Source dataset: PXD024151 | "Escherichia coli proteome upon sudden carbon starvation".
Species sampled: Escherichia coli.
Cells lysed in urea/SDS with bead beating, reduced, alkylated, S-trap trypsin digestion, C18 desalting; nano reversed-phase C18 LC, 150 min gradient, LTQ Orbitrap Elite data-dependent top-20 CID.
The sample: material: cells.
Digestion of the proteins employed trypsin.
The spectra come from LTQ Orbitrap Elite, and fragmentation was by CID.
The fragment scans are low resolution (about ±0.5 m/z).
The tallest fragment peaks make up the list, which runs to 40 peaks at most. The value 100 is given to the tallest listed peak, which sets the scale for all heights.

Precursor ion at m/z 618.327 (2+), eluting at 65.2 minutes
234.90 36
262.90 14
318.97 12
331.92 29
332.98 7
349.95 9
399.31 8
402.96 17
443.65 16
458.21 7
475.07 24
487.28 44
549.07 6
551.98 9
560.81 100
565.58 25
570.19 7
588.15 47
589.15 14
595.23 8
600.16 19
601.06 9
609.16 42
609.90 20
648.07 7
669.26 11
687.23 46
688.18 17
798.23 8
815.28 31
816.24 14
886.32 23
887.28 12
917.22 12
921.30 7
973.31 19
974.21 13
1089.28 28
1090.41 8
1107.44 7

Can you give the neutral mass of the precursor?
1234.639 Da, i.e. (m/z − 1.00728) × 2.

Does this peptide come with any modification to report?
No modifications to list.

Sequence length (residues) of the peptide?
Number of residues: 11.

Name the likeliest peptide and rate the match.
#1 DFSAQVLRGDK | secure

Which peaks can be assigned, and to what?
318.97: y3 +GDK, 475.07: y4 +R, 588.15: y5 +L, 687.23: y6 +V, 815.28: y7 +Q, 886.32: y8 +A, 443.65: y8²⁺, 973.31: y9 +S, 487.28: y9²⁺, 560.81: y10²⁺ +F, 262.90: b2 +DF, 349.95: b3 +S, 549.07: b5 +AQ, 648.07: b6 +V, 917.22: b8 +LR, 1089.28: b10 +GD, 458.21: y4-NH3, 570.19: y5-H2O, 669.26: y6-H2O, 798.23: y7-NH3, 331.92: b3-H2O, 402.96: b4-H2O, 234.90: a2, 609.16: precursor-H2O²⁺, 589.15: y5 iso1, 688.18: y6 iso1, 816.24: y7 iso1, 887.28: y8 iso1, 974.21: y9 iso1, 1090.41: b10 iso1

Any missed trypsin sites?
Missed cleavage count: 1; located after R8.

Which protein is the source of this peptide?
ATP-binding protein Uup (uup, P43672), residues 337 to 347.

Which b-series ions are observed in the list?
b2, b3, b5, b6, b8 and b10.

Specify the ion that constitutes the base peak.
m/z 560.81 corresponds to y10²⁺, i.e. the last 10 residues (FSAQVLRGDK), charge 2+.